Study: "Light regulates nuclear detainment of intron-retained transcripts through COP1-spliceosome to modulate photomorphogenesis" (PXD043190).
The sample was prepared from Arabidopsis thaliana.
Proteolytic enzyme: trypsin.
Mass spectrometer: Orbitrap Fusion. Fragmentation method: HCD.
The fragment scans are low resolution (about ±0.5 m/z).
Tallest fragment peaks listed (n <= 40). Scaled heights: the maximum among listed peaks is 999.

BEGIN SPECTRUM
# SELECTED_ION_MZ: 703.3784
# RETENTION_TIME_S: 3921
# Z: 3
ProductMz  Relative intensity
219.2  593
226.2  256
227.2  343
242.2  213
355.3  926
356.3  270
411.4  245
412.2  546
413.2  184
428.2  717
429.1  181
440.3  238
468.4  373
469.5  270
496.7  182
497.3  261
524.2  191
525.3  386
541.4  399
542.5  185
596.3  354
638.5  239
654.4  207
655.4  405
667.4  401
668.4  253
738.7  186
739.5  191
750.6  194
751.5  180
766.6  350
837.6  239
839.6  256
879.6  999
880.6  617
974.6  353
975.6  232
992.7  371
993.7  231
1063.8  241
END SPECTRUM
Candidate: IIQLPQGELAAPTNDINTTV [90%]
Modified residues: none; Theoretical neutral mass: 2107.1161 Da; Precursor mass error: -1.3 ppm; Matched intensity: 41%; Backbone bonds with an ion: 9 of 19; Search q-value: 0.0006; Taxon: Arabidopsis thaliana; Measured neutral mass: 2107.113 Da; Peptide ends: one end was not made by the enzyme; Order not fixed by the main ion series: P5-G7, P12-T18, T19-V20
Peak labels: 219.2 [y(2)], 227.2 [b(2)], 355.3 [b(3)], 356.3 [b(3) 13C], 468.4 [b(4)], 750.6 [b(7)], 879.6 [b(8)], 880.6 [b(8) 13C], 974.6 [y(9)], 992.7 [b(9)], 993.7 [b(9) 13C], 1063.8 [b(10)]